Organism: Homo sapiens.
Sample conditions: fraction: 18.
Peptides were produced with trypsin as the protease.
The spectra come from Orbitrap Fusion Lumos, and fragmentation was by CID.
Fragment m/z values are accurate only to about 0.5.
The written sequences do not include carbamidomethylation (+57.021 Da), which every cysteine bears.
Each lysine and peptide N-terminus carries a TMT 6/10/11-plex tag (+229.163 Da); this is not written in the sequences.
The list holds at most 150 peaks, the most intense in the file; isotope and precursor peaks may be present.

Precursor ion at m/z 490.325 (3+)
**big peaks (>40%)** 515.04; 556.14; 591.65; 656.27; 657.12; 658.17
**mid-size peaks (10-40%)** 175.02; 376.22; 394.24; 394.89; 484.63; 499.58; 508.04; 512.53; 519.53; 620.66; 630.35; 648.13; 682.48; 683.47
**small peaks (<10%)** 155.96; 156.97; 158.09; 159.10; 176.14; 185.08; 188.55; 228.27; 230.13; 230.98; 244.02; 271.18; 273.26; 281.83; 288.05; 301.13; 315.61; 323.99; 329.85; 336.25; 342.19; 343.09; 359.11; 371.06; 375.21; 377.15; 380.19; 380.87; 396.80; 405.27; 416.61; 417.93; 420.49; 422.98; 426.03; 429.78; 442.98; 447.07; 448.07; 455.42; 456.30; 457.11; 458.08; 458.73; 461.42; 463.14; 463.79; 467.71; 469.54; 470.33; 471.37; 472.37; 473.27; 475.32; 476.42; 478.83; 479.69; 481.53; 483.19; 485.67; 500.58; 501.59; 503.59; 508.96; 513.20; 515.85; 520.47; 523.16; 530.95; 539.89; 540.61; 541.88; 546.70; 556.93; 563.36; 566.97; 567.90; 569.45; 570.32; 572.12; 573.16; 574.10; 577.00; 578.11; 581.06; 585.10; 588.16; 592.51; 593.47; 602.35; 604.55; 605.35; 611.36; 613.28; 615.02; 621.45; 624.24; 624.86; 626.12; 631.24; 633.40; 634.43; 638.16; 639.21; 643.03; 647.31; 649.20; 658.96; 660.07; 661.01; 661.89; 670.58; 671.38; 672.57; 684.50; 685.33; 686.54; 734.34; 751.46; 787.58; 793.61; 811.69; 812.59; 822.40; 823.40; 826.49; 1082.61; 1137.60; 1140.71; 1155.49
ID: AKEPILALR
Certainty: 99%
Could also be: none in contention
Modifications: only the fixed ones
Cleavages seen: 8 of 8
Protein match: Serine/threonine-protein kinase ATR (ATR, Q13535)
Location: 1896-1904
Organism: Homo sapiens
Residues the ladder does not order: none
Matched peaks:
y1+ 175.02
y4+ 472.37
y6+ 682.48
b1+ 301.13
b2+ 658.17
b2++ 329.85
b3++ 394.24
b4++ 442.98
b5++ 499.58
b6++ 556.14
b7++ 591.65
b8++ 648.13
y1-NH3+ 158.09
a1+ 273.26
a2+ 630.35
parent-H2O+++ 484.63
y6+ isotope 683.47